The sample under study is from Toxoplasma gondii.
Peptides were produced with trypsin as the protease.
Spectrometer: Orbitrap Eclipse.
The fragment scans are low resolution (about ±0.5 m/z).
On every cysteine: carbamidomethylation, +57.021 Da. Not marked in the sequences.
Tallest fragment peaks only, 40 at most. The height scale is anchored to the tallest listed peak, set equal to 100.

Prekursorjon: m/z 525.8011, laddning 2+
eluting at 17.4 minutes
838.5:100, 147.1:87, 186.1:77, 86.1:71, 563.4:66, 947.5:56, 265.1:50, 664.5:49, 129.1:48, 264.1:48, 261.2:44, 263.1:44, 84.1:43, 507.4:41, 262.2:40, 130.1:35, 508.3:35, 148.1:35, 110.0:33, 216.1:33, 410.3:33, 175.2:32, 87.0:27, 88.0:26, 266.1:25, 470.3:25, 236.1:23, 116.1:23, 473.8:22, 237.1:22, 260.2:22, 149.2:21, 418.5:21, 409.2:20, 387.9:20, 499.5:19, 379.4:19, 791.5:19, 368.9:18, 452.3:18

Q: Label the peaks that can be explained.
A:
- 147.1: y1 +K
- 260.2: y2 +I
- 470.3: y4 +PL
- 236.1: y4²⁺
- 368.9: y6²⁺ +HE
- 418.5: y7²⁺ +V
- 216.1: b2 +SQ
- 452.3: b4 +VH
- 791.5: b7 +EPL
- 129.1: y1-H2O
- 409.2: y7-H2O²⁺
- 86.1: Imm-L/I
- 110.0: Imm-H

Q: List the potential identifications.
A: SQVHEPLIK, 99%

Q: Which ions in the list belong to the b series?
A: b2, b4 and b7.